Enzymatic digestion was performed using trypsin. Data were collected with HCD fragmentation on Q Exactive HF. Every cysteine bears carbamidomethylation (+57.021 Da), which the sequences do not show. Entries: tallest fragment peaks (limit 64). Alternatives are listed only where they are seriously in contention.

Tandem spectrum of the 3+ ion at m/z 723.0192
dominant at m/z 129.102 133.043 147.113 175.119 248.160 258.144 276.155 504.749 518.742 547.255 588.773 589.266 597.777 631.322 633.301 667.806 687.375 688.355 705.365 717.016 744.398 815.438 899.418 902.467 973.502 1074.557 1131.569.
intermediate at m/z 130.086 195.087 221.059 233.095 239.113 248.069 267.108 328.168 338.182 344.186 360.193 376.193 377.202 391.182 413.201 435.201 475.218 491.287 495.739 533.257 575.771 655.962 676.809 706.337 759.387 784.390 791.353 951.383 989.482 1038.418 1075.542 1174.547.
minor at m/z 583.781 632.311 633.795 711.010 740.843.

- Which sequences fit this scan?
  LRQEQEN[Deamidated]HGTASAGPTLSNR (0.95)

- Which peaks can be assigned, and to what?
  744.398 y7
899.418 b7
902.467 y9
1131.569 y12
518.742 b8++
815.438 y8
588.773 b10-H2O++
547.255 b9++
687.375 y6
597.777 b10++
973.502 y10
175.119 y1
717.016 p-H2O+++
667.806 b12-H2O++
1074.557 y11
633.301 b11++
589.266 b10-NH3++
784.390 b6
344.186 y6++
195.087 HG internal
376.193 y3
676.809 b12++
740.843 b14++

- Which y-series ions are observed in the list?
  y1, y3, y6, y7, y8, y9, y10, y11 and y12.

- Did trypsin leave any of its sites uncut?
  1: after R2.